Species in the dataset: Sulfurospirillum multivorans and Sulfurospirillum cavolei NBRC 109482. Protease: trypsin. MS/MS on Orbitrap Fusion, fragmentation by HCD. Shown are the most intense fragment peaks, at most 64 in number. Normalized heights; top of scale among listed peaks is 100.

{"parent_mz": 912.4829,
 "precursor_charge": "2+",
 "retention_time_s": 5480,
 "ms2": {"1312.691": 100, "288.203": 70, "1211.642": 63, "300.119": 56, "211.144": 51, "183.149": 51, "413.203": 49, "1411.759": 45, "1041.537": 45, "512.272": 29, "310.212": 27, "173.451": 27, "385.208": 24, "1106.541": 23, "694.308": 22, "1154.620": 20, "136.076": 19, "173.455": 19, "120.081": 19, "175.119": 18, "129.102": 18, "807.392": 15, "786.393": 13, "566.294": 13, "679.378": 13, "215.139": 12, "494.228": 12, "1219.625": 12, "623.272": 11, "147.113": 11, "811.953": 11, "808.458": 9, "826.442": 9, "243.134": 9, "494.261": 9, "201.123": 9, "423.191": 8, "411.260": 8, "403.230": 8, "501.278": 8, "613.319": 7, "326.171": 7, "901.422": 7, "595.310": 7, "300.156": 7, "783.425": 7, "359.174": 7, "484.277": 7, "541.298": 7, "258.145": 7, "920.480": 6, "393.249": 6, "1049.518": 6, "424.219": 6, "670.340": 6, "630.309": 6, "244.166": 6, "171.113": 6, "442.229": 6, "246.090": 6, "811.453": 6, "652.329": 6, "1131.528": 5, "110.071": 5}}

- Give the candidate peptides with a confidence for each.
  SDPIVTGIQSFIYDIR (prob. 99%)

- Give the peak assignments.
  120.081: imm(F)
136.076: imm(Y)
171.113: int GI
175.119: y1
183.149: int PI-CO
201.123: int VT
211.144: int PI
258.145: int VTG
288.203: y2
300.119: b3
310.212: int PIV
326.171: int DPI
385.208: a4
403.230: y3
411.260: int PIVT
413.203: b4
484.277: a5
494.261: b5-H2O
512.272: b5
566.294: y4
595.310: b6-H2O
613.319: b6
652.329: b7-H2O
670.340: b7
679.378: y5
783.425: b8
811.453: y14^2
826.442: y6
1041.537: y8
1154.620: y9
1211.642: y10
1312.691: y11
1411.759: y12

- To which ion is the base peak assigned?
  The peak at m/z 1312.691 belongs to y11, i.e. the last 11 residues (TGIQSFIYDIR), charge 1+.

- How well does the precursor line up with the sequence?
  Calculated m/z: 912.4805; error: +2.6 ppm.